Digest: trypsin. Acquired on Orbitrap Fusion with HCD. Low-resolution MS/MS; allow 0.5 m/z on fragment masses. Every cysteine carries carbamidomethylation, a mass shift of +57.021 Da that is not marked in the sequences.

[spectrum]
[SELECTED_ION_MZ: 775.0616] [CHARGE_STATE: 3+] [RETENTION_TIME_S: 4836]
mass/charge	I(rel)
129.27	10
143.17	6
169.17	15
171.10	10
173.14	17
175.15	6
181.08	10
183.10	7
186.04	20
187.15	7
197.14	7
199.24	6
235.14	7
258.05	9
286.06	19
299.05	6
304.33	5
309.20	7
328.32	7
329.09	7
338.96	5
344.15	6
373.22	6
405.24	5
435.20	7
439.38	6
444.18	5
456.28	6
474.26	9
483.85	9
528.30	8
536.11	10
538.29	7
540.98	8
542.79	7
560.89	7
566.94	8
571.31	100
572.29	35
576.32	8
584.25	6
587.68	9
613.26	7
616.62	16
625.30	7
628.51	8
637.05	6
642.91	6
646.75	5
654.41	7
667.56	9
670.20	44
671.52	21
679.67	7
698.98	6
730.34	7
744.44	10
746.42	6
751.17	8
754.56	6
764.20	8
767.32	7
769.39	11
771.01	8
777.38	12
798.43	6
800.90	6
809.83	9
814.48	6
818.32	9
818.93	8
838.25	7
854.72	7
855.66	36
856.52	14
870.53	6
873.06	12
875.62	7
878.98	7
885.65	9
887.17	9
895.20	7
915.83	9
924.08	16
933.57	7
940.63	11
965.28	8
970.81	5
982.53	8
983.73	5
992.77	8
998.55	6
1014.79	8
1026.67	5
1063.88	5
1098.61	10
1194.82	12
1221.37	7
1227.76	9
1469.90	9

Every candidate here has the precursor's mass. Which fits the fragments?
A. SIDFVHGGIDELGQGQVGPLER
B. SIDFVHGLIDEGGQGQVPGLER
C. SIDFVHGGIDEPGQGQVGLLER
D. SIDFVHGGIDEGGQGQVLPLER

B - SIDFVHGLIDEGGQGQVPGLER. How many b and y ions match? 10 for A, 12 for B, 8 for C and 9 for D.

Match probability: 99%
Assignments: 173.14: a2; 175.15: y1; 183.10: b2-H2O; 286.06: y2-H2O or y5++; 304.33: y2; 456.28: y4-H2O; 474.26: y4; 571.31: y5; 572.29: y5 iso1; 670.20: y6 or y19+++; 671.52: y13++; 769.39: p-H2O+++; 798.43: y7; 818.32: b16-H2O++; 855.66: y8; 856.52: y8 iso1; 982.53: b9; 983.73: b9 iso1